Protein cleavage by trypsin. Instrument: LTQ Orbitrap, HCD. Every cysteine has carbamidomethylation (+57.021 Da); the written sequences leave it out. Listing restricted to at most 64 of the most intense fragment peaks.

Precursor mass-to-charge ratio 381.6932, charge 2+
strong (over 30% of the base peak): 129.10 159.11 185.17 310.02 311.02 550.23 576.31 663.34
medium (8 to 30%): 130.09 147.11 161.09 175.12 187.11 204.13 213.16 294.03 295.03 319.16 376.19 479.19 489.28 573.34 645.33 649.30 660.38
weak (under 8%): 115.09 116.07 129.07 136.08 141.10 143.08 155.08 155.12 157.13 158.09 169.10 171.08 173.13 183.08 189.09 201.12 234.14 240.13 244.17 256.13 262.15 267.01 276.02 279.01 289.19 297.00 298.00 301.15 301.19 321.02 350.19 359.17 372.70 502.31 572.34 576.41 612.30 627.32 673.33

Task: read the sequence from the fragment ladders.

The precursor appears at m/z 381.6932 with charge 2+; its neutral mass is 761.372 Da.

y series (read from the C-terminus; start 19.018, water plus a proton):
y1 147.11: +128.09 = K
y2 204.13: +57.02 = G
y3 319.16: +115.03 = D
y4 479.19: +160.03 = C(+57.02)
y5 550.23: +71.04 = A
y6 649.30: +99.07 = V
Subtracting the last y ion from MH+: 113.08 = L/I

Peptide: IVACDGK | calculated mass: 761.374 Da. The masses do not tell L from I, so that choice is not read from the ladders.

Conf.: 90%
Fragment ions:
129.10: y1-H2O
130.09: y1-NH3
147.11: y1
185.17: a2
187.11: y2-NH3
204.13: y2
213.16: b2
301.15: y3-H2O
319.16: y3
479.19: y4
550.23: y5
649.30: y6